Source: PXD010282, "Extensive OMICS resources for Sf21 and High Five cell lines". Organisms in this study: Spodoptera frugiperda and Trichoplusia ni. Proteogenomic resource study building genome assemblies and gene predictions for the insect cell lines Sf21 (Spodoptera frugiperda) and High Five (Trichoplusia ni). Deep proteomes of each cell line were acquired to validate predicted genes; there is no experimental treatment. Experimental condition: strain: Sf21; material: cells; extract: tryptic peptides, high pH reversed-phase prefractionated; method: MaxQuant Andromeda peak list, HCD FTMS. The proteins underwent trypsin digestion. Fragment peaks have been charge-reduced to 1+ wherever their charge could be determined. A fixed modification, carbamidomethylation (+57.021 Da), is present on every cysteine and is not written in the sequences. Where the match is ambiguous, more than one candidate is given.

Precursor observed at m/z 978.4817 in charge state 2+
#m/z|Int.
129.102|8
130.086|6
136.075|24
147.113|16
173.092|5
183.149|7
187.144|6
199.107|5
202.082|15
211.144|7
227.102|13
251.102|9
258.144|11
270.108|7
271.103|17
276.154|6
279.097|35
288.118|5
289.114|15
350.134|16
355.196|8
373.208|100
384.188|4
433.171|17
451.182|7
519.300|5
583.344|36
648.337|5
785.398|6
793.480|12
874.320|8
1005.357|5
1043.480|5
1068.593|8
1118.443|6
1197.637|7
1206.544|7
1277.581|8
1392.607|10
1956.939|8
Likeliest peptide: SNSLNNEESSTPIPIPEK 0.99
Mods: none
Molecular formula: C82H134N22O33
Calculated monoisotopic mass: 1954.9484 Da
Mass error: +0.2 ppm
Backbone bonds with an ion: 9 of 17
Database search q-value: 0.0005
Precursor neutral mass: 1954.949 Da
Residues whose order the peaks leave open: S1-N2, L4-E7, S9-T11, P12-I13, P14-I15
What each peak is: y1-H2O = 129.102; y1-NH3 = 130.086; y1 = 147.113; PI-CO internal = 183.149; TP internal = 199.107; b2 = 202.082; PI internal = 211.144; PE internal = 227.102; y2-H2O = 258.144; b3-H2O = 271.103; y2 = 276.154; b3 = 289.114; y3-H2O = 355.196; y3 = 373.208; b4-H2O = 384.188; y5 = 583.344; y7 = 793.480; y10 = 1068.593; y11 = 1197.637